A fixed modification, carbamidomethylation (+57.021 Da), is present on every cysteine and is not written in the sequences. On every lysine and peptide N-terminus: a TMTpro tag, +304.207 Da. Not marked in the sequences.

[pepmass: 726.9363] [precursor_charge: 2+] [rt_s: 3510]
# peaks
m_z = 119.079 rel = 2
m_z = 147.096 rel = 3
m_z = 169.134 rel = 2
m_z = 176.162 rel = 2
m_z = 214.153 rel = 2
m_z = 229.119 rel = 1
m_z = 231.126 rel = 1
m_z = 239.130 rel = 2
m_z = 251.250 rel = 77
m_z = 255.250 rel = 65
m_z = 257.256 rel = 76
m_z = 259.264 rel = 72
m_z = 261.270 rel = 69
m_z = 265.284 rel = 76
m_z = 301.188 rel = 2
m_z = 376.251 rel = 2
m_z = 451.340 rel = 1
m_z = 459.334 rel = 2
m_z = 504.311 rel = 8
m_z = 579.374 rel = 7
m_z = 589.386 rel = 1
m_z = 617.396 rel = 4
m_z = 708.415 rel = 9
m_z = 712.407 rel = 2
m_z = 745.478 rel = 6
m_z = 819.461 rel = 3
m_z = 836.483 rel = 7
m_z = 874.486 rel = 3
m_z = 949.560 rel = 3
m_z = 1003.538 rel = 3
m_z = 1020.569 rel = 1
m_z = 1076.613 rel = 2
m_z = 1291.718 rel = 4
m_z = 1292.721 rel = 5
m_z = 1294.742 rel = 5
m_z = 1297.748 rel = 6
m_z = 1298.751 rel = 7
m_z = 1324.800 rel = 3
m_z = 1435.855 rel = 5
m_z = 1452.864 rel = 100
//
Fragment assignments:
579.374: y2 +QK
708.415: y3 +E
836.483: y4 +Q
949.560: y5 +I
376.251: b1 +A
504.311: b2 +Q
617.396: b3 +I
874.486: b5 +QE
819.461: y4-NH3
1452.864: precursor
Top hit: AQIQEQK
Confidence: strong
Mods: only the fixed ones
Calculated mass: 1451.8593 Da
Precursor mass error: -0.9 ppm
Matched intensity: 22%
Backbone bonds with an ion: 5 of 6
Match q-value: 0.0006
Observed mass: 1451.858 Da
Residues whose order the peaks leave open: Q6-K7

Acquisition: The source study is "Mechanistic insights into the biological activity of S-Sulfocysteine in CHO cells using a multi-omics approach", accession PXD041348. In terms of species, the sample is from Cricetulus griseus. Sample conditions: run type: fraction series; strain: CHO-K1 GS; material: cells; extract: tryptic peptides, high pH reversed-phase fraction; fraction: fraction 2. Digestion: trypsin. Instrument used: timsTOF Pro.